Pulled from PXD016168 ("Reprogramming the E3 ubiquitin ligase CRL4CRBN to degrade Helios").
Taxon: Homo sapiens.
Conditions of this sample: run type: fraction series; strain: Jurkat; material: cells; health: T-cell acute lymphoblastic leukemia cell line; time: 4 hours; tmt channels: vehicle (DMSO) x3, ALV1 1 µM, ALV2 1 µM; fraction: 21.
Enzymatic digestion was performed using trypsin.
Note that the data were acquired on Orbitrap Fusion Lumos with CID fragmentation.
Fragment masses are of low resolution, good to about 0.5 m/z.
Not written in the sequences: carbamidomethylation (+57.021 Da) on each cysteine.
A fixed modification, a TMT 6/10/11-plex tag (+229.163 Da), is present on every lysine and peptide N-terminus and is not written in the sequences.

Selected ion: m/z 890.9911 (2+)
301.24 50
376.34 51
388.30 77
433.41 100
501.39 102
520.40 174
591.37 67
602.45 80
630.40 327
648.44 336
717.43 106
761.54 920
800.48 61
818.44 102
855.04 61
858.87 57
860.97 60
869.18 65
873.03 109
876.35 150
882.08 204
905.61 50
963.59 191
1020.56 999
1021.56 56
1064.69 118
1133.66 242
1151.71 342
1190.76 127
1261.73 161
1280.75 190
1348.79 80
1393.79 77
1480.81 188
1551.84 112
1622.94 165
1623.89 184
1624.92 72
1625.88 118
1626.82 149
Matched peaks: [(376.34, "y1 +K"), (433.41, "y2 +G"), (520.40, "y3 +S"), (591.37, "y4 +A"), (648.44, "y5 +G"), (761.54, "y6 +L"), (963.59, "y8 +SD"), (1064.69, "y9 +T"), (1151.71, "y10 +S"), (1280.75, "y11 +E"), (1393.79, "y12 +L"), (1480.81, "y13 +S"), (301.24, "b1 +A"), (388.30, "b2 +S"), (501.39, "b3 +L"), (630.40, "b4 +E"), (717.43, "b5 +S"), (818.44, "b6 +T"), (905.61, "b7 +S"), (1020.56, "b8 +D"), (1133.66, "b9 +L"), (1190.76, "b10 +G"), (1261.73, "b11 +A"), (1348.79, "b12 +S"), (800.48, "b6-H2O"), (602.45, "a4"), (882.08, "prec-H2O++"), (1021.56, "b8 13C")]
Likeliest peptide: ASLESTSDLGASGK, 99%
Modifications: only the fixed ones | Elemental formula: C69[13C]8H131N17[15N]2O28 | Precursor error: +3.2 ppm | Matched intensity: 81% | Bonds covered: 13 of 13 | Protein's organism: Homo sapiens | Stretches of unproven order: none